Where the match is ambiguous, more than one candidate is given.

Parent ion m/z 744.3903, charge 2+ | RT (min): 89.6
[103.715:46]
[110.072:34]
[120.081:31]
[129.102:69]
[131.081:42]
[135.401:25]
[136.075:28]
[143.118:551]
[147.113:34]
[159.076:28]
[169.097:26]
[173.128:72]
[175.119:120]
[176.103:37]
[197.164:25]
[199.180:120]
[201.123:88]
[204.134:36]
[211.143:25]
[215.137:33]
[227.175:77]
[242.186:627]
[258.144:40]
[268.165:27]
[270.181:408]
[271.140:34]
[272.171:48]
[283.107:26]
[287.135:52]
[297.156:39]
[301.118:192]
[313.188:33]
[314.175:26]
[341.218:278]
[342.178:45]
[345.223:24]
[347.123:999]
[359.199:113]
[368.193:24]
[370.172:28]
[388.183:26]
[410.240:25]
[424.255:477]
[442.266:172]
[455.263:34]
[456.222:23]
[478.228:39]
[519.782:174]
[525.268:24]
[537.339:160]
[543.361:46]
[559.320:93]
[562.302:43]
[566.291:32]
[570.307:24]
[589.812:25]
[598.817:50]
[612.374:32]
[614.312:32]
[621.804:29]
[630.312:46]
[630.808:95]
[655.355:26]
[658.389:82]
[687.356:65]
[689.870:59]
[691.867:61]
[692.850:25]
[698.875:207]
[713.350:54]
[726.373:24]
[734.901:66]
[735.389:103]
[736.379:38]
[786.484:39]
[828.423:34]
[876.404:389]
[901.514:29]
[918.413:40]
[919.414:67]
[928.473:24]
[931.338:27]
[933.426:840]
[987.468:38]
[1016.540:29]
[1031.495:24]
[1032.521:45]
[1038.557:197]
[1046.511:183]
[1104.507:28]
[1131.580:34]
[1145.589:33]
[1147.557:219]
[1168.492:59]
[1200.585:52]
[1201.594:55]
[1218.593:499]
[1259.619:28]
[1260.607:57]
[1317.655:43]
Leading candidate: [Carbamidomethyl]-IVATIGPATESSER - 0.85; alternatively anything else - 0.15
Molecular formula: C62H106N18O24
Theoretical neutral mass: 1486.7627 Da
Stretches of unproven order: P7-E10, S11-E13
Fragment assignments:
175.119	y1
478.228	y4
876.404	y8
933.426	y9
1046.511	y10
1147.557	y11
1218.593	y12
1317.655	y13
270.181	b2
341.218	b3
442.266	b4
612.374	b6
287.135	y2-NH3
1200.585	y12-H2O
424.255	b4-H2O
537.339	b5-H2O
143.118	a1
242.186	a2
735.389	parent-H2O²⁺
169.097	int PA
215.137	int TI
268.165	int IGP
1201.594	y12-H2O iso1

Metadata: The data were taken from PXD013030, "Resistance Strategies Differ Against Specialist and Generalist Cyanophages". Sample details: organism: Synechococcus; treatment: cyanophage infection. The proteins had been digested by trypsin. Measured on Q Exactive (HCD).